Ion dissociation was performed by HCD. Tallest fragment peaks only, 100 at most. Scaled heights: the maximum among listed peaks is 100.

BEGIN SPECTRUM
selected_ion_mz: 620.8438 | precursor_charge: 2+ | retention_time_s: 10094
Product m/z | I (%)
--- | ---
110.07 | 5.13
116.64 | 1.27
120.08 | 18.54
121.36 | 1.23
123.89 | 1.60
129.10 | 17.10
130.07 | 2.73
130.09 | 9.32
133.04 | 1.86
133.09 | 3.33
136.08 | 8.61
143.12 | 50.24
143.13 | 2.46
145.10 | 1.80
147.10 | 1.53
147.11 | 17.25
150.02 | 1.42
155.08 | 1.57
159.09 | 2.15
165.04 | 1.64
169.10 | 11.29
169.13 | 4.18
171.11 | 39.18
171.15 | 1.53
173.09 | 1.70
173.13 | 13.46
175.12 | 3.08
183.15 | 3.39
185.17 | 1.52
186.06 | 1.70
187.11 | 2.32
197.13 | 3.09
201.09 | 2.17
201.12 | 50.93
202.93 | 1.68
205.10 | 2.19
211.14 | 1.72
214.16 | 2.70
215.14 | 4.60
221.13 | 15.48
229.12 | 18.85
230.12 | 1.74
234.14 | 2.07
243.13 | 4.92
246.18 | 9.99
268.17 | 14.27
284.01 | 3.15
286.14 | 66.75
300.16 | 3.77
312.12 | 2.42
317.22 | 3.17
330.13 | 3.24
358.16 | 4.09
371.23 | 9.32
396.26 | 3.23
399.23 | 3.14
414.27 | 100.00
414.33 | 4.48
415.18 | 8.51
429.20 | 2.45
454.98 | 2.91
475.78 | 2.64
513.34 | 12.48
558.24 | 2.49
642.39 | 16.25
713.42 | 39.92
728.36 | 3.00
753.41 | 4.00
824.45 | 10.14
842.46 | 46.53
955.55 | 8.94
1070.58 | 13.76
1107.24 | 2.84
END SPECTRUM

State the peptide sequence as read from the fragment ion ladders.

The precursor appears at m/z 620.8438 with charge 2+; its neutral mass is 1239.673 Da.

y series, read from the C-terminus, starting from water plus a proton (19.018):
y1 147.11: +128.09 = K
y2 246.18: +99.07 = V
y3 317.22: +71.04 = A
y4 414.27: +97.05 = P
y5 513.34: +99.07 = V
y6 642.39: +129.05 = E
y7 713.42: +71.03 = A
y8 842.46: +129.04 = E
y9 955.55: +113.09 = L/I
y10 1070.58: +115.03 = D
Subtracting the last y ion from MH+: 170.10 = tentatively A + V, or G + L/I, order unknown

b-ion ladder, read starting at the N-terminus, from a single proton (1.007):
b2 171.11: +170.10 = tentatively A + V, or G + L/I, order unknown
b3 286.14: +115.03 = D
b4 399.23: +113.09 = L/I

These singly charged ions give only part of the sequence: [gap 170.10]DLEAEVPAVK. I and L are not distinguished.

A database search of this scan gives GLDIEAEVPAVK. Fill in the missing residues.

GL accounts for the 170.10 gap (calc. 170.106).
Peptide mass: 1239.671 Da (calculated).

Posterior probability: 99%
Peak labels:
| m/z | ion |
|---|---|
| 147.11 | y1 +K |
| 246.18 | y2 +V |
| 317.22 | y3 +A |
| 414.27 | y4 +P |
| 513.34 | y5 +V |
| 642.39 | y6 +E |
| 713.42 | y7 +A |
| 842.46 | y8 +E |
| 955.55 | y9 +I |
| 1070.58 | y10 +D |
| 171.11 | b2 +GL |
| 286.14 | b3 +D |
| 399.23 | b4 +I |
| 129.10 | y1-H2O |
| 130.09 | y1-NH3 |
| 396.26 | y4-H2O |
| 824.45 | y8-H2O |
| 143.12 | a2 |
| 371.23 | a4 |
| 169.10 | int. PA |
| 169.13 | int. VP-CO |
| 173.09 | int. EA-CO |
| 197.13 | int. VP |
| 201.09 | int. EA |
| 201.12 | int. LD-CO |
| 215.14 | int. IE-CO |
| 229.12 | int. LD |
| 243.13 | int. IE |
| 268.17 | int. VPA |
| 300.16 | int. AEV |
| 312.12 | int. EAE-H2O |
| 330.13 | int. EAE |
| 358.16 | int. DIE |
| 429.20 | int. DIEA |